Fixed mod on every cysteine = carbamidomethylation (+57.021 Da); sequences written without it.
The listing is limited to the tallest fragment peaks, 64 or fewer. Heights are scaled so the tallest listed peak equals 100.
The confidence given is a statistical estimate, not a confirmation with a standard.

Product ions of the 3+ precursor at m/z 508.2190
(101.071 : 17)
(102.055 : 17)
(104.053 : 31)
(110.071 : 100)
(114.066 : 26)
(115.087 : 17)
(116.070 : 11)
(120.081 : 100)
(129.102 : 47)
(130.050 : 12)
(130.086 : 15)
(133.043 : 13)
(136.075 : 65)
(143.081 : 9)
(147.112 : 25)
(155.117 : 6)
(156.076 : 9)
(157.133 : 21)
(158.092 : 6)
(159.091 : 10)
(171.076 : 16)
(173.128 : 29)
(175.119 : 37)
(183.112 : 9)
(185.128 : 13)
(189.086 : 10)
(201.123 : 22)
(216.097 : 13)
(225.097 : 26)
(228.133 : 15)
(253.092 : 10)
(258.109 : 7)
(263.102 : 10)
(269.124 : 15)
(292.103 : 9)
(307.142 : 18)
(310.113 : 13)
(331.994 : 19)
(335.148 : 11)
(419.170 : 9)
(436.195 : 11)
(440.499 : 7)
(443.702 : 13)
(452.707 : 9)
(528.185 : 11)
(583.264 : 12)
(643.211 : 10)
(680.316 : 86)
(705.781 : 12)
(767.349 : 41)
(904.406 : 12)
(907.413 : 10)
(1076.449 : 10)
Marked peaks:
175.119 y(1)+ +R
335.148 y(2)+ +C
436.195 y(3)+ +T
583.264 y(4)+ +F
680.316 y(5)+ +P
767.349 y(6)+ +S
904.406 y(7)+ +H
452.707 y(7)++
1076.449 y(9)+ +GD
201.123 b(2)+ +LS
158.092 y(1)-NH3+
419.170 y(3)-NH3+
443.702 y(7)-H2O++
183.112 b(2)-H2O+
173.128 a(2)+
225.097 int HS
253.092 int DH
310.113 int GDH
104.053 immonium M
110.071 immonium H
120.081 immonium F
133.043 immonium C(cam)
Shortlist:
#1 LSDMGDHSPFTCR [high]
PTMs: only the fixed ones; Formula: C62H95N19O22S2; Intensity explained: 55%; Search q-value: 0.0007

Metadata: The specimen is from Rattus norvegicus. Sample conditions: method: nanoLC-MS/MS, data-dependent acquisition, label-free. Enzymatic digestion was performed using trypsin.